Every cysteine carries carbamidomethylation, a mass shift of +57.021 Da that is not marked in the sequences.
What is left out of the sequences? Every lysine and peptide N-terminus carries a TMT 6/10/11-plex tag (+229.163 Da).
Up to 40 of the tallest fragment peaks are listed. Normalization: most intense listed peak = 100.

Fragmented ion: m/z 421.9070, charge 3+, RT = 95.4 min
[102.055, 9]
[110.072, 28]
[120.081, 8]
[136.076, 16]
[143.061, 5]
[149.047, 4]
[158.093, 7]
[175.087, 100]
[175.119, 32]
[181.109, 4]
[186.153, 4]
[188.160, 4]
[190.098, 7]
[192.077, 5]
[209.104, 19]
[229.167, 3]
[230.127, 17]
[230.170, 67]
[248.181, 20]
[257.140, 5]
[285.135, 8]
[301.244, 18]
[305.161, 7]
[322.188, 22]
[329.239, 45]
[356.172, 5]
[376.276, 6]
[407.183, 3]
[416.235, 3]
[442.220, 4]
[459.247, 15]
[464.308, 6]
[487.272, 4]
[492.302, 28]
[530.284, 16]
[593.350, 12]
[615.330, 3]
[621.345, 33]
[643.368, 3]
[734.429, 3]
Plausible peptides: {"VYEIAHFR": 0.99}
Mods: only the fixed ones
Error: +1.4 ppm
Share of listed intensity explained: 72%
Peak annotations:
ion	m/z
y1	175.12
y2	322.19
y3	459.25
y3++	230.13
y4	530.28
y5	643.37
b1	329.24
b2	492.30
b3	621.35
b4	734.43
y1-NH3	158.09
y2-NH3	305.16
y3-NH3	442.22
a1	301.24
a2	464.31
a3	593.35
parent-NH3+++	416.24
internal AH-CO	181.11
internal AH	209.10
internal HF-CO	257.14
internal HF	285.14
internal AHF	356.17
Imm-E	102.06
Imm-H	110.07
Imm-F	120.08
Imm-Y	136.08
intact tag	230.17

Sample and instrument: The specimen is from Emiliania huxleyi. Protease used: trypsin. Instrument: Q Exactive HF, HCD.